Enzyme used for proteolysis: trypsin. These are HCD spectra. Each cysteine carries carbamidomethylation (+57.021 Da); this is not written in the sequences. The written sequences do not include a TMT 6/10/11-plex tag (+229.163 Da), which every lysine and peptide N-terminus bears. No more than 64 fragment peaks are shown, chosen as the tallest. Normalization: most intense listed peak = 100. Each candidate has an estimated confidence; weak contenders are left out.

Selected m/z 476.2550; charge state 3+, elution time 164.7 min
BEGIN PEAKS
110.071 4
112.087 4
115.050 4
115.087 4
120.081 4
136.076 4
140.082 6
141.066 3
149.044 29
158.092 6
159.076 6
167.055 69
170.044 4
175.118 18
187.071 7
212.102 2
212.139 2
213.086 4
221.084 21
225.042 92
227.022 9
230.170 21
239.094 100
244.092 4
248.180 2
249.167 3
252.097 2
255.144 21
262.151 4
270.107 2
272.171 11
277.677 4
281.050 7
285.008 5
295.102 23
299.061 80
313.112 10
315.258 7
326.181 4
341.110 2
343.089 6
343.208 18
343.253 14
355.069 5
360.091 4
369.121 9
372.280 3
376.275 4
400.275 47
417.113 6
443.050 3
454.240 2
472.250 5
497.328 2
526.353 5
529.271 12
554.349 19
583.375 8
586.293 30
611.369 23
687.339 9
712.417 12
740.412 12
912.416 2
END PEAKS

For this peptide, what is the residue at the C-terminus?
R, that is, arginine.

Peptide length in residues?
A total of 13 residues.

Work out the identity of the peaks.
* 112.09 = immonium R-NH3
* 158.09 = y1-NH3
* 175.12 = y1
* 212.10 = internal GPG
* 230.17 = whole tag
* 244.09 = internal GGE
* 255.14 = y2-NH3
* 272.17 = y2
* 315.26 = a1
* 326.18 = y3-NH3
* 343.21 = y3
* 343.25 = b1
* 372.28 = a2
* 400.28 = b2
* 454.24 = y4-H2O
* 472.25 = y4
* 497.33 = b3
* 526.35 = a4
* 529.27 = y5
* 554.35 = b4
* 583.38 = a5
* 586.29 = y6
* 611.37 = b5
* 687.34 = y7
* 712.42 = a6
* 740.41 = b6
* 912.42 = y10-H2O

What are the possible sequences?
LGPGGETGGEAPR (confident)

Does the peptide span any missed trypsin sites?
No missed cleavages.